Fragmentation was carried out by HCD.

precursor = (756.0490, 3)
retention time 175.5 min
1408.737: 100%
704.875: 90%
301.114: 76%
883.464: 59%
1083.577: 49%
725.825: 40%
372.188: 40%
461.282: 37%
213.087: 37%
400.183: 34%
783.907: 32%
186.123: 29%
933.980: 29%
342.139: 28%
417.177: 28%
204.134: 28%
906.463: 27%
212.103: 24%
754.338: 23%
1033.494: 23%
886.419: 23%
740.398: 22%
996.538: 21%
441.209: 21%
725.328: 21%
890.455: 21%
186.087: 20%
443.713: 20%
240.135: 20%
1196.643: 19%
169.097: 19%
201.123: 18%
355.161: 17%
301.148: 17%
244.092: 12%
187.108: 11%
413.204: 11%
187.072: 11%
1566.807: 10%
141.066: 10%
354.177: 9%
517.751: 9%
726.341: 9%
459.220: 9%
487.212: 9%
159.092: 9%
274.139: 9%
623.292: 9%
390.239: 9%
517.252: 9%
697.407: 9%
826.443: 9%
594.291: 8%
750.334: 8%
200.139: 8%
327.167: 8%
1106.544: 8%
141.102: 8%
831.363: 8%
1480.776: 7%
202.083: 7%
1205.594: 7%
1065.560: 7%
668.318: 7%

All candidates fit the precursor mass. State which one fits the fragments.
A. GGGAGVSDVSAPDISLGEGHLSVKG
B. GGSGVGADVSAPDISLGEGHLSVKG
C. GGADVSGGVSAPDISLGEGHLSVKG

GGADVSGGVSAPDISLGEGHLSVKG (C). Matching b and y ions: 13 for A, 14 for B and 18 for C.

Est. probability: 99%
Fragment assignments: {"int(AP-CO)": 141.102, "int(AP)": 169.097, "b3": 186.087, "y2-H2O": 186.123, "int(AD)": 187.072, "y2-NH3": 187.108, "int(IS)": 201.123, "int(SGG)": 202.083, "y2": 204.134, "int(PD)": 213.087, "int(GAD)": 244.092, "b4": 301.114, "int(VSGG)": 301.148, "a5": 372.188, "y4": 390.239, "b5": 400.183, "int(PDIS)": 413.204, "a6": 459.220, "b6": 487.212, "y7": 697.407, "y14²⁺": 704.875, "y15²⁺": 740.398, "y16²⁺": 783.907, "y8": 826.443, "y9": 883.464, "y19²⁺": 890.455, "y20²⁺": 933.980, "y10": 996.538, "y11-H2O": 1065.560, "y11": 1083.577, "y14": 1408.737, "y16": 1566.807}